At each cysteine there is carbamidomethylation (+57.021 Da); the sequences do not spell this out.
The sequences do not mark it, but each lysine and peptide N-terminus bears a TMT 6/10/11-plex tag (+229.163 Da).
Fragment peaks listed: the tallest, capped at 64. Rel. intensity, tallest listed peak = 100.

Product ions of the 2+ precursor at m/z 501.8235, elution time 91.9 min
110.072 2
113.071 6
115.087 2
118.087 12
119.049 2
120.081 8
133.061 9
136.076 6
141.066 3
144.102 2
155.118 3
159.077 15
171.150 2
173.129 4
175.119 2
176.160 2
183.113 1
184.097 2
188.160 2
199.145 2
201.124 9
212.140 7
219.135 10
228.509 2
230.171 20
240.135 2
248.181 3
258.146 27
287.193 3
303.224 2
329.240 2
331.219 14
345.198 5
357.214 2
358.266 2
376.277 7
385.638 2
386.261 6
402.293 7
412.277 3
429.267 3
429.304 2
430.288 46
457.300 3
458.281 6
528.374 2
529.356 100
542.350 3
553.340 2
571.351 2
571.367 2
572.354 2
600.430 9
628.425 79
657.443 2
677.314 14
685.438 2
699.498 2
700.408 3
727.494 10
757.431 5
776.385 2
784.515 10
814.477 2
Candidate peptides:
  TVVVVGTV | 99%
Molecular formula: C43[13C]4H84N9[15N]O13
Calculated mass: 1001.6324 Da
Mass error: +0.1 ppm
Intensity explained: 72%
Backbone bonds with an ion: 7 of 7
From protein: Large ribosomal subunit protein eL18B (RPL18B, P0CX50)
Protein positions: 80-87
Species: Saccharomyces cerevisiae
Neutral mass: 1001.632 Da
Order not fixed by the main ion series: none
Ion assignments: 529.356 [b3] | 628.425 [b4] | 430.288 [b2] | 258.146 [y3-H2O] | 230.171 [whole tag] | 159.077 [internal GT] | 331.219 [b1] | 118.087 [y1] | 727.494 [b5] | 784.515 [b6] | 219.135 [y2] | 201.124 [y2-H2O] | 600.430 [a4] | 402.293 [a2] | 141.066 [internal GT-H2O] | 412.277 [b2-H2O] | 357.214 [y4-H2O] | 699.498 [a5] | 199.145 [internal VV] | 303.224 [a1] | 171.150 [internal VV-CO]

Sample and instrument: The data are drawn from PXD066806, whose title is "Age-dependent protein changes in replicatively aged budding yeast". The biological source of the sample is Saccharomyces cerevisiae. Sample details: strain: BY4743 (diploid); material: isolated nuclei. The protease here was trypsin. Acquisition instrument: Q Exactive.